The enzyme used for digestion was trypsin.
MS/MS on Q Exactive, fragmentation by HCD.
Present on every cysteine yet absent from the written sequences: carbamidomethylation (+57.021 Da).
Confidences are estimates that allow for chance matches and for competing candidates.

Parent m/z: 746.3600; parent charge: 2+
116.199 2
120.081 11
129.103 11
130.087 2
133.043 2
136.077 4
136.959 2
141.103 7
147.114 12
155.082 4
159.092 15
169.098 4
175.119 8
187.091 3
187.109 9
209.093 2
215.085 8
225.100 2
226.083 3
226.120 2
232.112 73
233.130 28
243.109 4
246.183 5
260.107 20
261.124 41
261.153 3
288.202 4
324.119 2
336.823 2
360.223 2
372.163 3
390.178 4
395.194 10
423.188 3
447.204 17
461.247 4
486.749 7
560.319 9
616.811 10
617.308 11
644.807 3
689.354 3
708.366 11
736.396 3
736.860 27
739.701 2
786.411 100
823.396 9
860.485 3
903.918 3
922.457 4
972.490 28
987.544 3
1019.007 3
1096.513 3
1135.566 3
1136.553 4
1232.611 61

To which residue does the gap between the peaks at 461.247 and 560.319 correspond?
Gap of 99.072 observed, consistent with residue mass 99.068 for valine (V).

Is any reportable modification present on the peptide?
No modification to report.

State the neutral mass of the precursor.
1490.705 Da, i.e. (m/z − 1.00728) × 2.

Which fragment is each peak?
y1 +R 175.119
y4 +GTQ 461.247
y5 +V 560.319
y6 +E 689.354
y7 +P 786.411
y8 +W 972.490
y8 2+ 486.749
y9 +Y 1135.566
y10 +P 1232.611
y10 2+ 616.811
b2 +CV 260.107
a1 133.043
a2 232.112
internal PY-CO 233.130
internal PY 261.124
internal PYW 447.204
imm(Y) 136.077
imm(W) 159.092
y10 2+ 13C 617.308

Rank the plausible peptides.
CVPYWPEVGTQR (very high)

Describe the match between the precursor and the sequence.
The calculated m/z is 746.3561, so the error is +5.2 ppm.

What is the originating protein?
Tyrosine-protein phosphatase non-receptor type 6 (Ptpn6, P29351), residues 361 to 372.

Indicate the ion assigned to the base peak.
The ion observed at m/z 786.411 is y7. It represents the last 7 residues (PEVGTQR), charge 1+.

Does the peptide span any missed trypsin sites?
Missed cleavages: none.